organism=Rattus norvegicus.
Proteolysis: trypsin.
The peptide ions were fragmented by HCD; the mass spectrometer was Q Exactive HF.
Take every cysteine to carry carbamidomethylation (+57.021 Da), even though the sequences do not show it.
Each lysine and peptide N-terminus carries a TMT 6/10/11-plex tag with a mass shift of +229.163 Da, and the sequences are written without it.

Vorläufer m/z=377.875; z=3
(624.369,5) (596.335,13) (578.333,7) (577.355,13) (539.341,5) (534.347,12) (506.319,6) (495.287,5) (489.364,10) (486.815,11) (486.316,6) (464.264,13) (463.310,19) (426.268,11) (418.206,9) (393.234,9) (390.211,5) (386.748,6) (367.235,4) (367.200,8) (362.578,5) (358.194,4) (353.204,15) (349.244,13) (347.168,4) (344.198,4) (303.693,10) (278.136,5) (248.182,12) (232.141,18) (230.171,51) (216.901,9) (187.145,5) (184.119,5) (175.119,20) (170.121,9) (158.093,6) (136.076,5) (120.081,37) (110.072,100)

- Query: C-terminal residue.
  Arginine (R)

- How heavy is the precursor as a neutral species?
  Applying (m/z − 1.00728) × 3 yields 1130.603 Da.

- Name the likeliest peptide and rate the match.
  YALHADGR (99%)

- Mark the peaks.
  110.072 H immonium
136.076 Y immonium
158.093 y1-NH3
175.119 y1
230.171 whole tag
232.141 y2
278.136 y5^2
347.168 y3
393.234 b1
418.206 y4
577.355 b3